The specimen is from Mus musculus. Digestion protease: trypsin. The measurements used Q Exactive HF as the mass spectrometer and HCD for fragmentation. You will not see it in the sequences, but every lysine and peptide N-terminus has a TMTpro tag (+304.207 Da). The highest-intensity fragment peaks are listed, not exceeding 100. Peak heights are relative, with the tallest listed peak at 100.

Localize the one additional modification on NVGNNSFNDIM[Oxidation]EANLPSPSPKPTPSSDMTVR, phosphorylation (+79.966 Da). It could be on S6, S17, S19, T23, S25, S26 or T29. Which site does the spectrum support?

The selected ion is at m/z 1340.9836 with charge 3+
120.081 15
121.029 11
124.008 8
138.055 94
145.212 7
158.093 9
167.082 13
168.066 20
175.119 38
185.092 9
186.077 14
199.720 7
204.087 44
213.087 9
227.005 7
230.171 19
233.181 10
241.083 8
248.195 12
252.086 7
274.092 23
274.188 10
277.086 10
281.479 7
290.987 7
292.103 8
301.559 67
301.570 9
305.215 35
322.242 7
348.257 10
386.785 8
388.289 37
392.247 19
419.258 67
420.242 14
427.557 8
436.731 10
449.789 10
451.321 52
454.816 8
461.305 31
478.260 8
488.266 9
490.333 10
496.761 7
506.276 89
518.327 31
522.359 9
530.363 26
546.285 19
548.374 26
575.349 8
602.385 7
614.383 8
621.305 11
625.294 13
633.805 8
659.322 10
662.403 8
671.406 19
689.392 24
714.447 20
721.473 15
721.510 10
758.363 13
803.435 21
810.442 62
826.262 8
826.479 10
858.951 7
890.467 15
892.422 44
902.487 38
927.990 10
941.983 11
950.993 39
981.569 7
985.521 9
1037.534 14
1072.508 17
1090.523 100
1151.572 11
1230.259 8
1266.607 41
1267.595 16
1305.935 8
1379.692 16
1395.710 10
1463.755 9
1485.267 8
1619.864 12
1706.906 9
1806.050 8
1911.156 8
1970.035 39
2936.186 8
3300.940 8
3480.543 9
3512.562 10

ion(s): y14++ at 902.487 and y13 at 1706.906 | fits: S17 | does not fit: S19. y12++ at 810.442, y14++ at 902.487 and y10 at 1090.523 will fit S17 but will not fit T23. Putting the modification on S17 matches y12++ at 810.442, y8 at 892.422 and y10 at 1090.523; putting it on S25 does not. The residue carrying it is S17: NVGNNSFNDIM[Oxidation]EANLPS[Phospho]PSPKPTPSSDMTVR.

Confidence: 95%
Interpreted peaks: 175.119: y1, 274.188: y2, 506.276: y4, 621.305: y5, 892.422: y8, 1090.523: y10, 1619.864: y12, 810.442: y12++, 1706.906: y13, 902.487: y14++, 419.258: b1, 518.327: b2, 575.349: b3, 689.392: b4, 803.435: b5, 890.467: b6, 1037.534: b7, 1151.572: b8, 1266.607: b9, 1379.692: b10, 158.093: y1-NH3, 488.266: y4-H2O, 1072.508: y10-H2O, 1970.035: y16-H3PO4, 985.521: y16-H3PO4++, 490.333: a2, 167.082: internal PS-H2O, 185.092: internal PS, 277.086: internal M[Oxidation]E, 530.363: internal PK, 714.447: internal PSPK, 120.081: imm(F), 305.215: tag ion